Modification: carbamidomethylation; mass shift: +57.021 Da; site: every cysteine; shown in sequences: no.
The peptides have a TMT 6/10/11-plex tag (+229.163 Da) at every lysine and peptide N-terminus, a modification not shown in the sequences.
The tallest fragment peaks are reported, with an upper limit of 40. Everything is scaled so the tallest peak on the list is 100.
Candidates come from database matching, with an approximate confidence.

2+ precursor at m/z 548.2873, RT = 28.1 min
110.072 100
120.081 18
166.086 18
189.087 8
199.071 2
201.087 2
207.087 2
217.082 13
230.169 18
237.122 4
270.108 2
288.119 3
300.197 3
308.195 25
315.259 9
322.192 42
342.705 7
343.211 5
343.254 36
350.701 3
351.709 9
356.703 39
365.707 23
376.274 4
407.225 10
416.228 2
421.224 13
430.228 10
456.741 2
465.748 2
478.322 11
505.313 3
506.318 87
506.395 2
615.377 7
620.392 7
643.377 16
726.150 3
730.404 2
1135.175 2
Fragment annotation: y1 +F at 166.086, y2 +A at 237.122, b1 +L at 343.254, b2 +Y at 506.318, b3 +H at 643.377, b4 +S at 730.404, b4²⁺ at 365.707, b5²⁺ +E at 430.228, b6²⁺ +A at 465.748, b4-H2O²⁺ at 356.703, b5-H2O²⁺ at 421.224, b6-H2O²⁺ at 456.741, a1 at 315.259, a2 at 478.322, a3 at 615.377, int. SE-CO at 189.087, int. SE-H2O at 199.071, int. EA at 201.087, int. SE at 217.082, int. SEA-H2O at 270.108, int. SEA at 288.119, imm. H at 110.072, imm. F at 120.081, whole tag at 230.169
Sequence: LYHSEAF, probability 98%
Monoisotopic mass: 1094.5600 Da
Bond coverage: 6 of 6
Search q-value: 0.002
Observed mass: 1094.560 Da

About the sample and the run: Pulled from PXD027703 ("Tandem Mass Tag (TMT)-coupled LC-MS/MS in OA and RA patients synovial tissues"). Source species: Homo sapiens. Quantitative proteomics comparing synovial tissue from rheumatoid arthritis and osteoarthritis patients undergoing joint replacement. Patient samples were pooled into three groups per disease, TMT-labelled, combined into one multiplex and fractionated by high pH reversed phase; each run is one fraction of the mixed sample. Experimental condition: run type: fraction series; material: synovial tissue; mixed groups: rheumatoid arthritis pools and osteoarthritis pools; extract: high pH reversed-phase peptide fraction. Protease: trypsin. Acquisition: HCD on Q Exactive.